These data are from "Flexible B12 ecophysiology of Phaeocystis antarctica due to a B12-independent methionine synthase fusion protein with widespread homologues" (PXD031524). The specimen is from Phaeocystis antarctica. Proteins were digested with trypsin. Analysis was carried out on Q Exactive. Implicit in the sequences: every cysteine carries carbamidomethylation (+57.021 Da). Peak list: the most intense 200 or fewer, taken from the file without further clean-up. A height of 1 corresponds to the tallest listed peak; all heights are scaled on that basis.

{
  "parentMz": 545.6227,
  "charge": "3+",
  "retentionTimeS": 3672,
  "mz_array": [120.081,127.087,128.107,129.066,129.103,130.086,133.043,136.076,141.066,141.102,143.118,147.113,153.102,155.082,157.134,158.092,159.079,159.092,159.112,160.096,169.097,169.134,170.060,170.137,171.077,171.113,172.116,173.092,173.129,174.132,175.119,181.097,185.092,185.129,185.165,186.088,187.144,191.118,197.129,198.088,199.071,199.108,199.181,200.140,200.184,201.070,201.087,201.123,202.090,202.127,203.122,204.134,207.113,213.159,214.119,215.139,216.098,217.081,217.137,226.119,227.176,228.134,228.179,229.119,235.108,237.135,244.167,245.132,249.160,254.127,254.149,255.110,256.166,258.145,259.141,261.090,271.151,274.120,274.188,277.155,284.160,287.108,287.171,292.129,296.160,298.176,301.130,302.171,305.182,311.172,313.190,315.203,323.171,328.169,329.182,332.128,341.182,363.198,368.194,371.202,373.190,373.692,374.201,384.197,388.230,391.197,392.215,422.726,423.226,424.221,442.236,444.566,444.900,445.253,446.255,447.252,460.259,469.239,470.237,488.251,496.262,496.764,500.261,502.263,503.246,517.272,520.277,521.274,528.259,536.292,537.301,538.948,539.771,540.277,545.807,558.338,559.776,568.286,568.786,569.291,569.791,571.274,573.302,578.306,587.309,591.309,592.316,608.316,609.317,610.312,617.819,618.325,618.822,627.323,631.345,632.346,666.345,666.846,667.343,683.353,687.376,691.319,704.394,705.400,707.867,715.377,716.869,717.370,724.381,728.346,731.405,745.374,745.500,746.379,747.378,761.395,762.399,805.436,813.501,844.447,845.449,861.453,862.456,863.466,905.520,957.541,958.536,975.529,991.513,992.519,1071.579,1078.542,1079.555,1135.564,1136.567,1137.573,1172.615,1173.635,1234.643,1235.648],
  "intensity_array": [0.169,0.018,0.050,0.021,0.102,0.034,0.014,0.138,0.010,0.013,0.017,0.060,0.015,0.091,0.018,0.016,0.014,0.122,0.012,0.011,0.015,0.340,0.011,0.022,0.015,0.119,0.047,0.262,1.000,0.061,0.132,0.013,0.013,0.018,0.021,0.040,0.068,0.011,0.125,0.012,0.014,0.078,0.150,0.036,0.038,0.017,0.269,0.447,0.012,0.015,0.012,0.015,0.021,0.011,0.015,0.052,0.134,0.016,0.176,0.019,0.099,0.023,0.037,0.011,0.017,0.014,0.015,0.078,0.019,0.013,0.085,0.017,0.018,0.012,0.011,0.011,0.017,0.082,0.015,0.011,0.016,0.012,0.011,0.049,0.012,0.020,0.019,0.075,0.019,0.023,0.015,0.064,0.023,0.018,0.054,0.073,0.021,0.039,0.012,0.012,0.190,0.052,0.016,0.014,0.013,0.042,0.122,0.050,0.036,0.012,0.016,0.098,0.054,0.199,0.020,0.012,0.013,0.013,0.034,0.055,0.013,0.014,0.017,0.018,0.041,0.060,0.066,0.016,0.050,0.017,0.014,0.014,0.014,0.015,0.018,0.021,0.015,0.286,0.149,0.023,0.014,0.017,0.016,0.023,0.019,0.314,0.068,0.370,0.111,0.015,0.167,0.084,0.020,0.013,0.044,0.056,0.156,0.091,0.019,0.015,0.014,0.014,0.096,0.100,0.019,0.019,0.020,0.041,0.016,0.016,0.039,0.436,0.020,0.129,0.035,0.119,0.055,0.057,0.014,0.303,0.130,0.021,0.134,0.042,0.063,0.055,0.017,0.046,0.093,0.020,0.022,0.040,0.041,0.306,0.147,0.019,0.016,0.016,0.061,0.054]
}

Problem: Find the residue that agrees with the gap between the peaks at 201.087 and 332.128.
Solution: Between the peaks lies a gap of 131.041, matching methionine (M), for which the residue mass is 131.040.

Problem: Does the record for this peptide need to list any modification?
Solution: None to report.

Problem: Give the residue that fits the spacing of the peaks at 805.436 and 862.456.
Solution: They sit 57.020 apart, and that matches glycine (G) (residue mass 57.021).

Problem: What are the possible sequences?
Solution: AEMITNLGTIAQSGTK (99%)

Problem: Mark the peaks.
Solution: y1-H2O 129.10 | y1-NH3 130.09 | y1 147.11 | a2 173.09 | b2 201.09 | b2 13C 202.09 | y3-H2O 287.17 | y6(2+) 296.16 | y3 305.18 | int ITN-H2O 311.17 | int IAQ 313.19 | int ITN 329.18 | b3 332.13 | y4-H2O 374.20 | y4 392.22 | y9-H2O(2+) 422.73 | y9-H2O(2+) 13C 423.23 | y5-H2O 502.26 | y5-NH3 503.25 | y5 520.28 | y11-H2O(2+) 536.29 | y6-H2O 573.30 | y12-NH3(2+) 587.31 | y6 591.31 | y6 13C 592.32 | y7 704.39 | y8 805.44 | y9-H2O 844.45 | y9-H2O 13C 845.45 | y9 862.46 | y9 13C 863.47 | y10-H2O 957.54 | y10-H2O 13C 958.54 | y11-H2O 1071.58
Likely interfering peptide: SITPVGSFVHYGNVR (3+), giving y1 175.12 | b2 201.12 | y2 274.19 | b3 302.17 | y3 388.23 | y4 445.25 | y5 608.32 | y6 745.37 | y8 991.51 | y9 1078.54 | y10 1135.56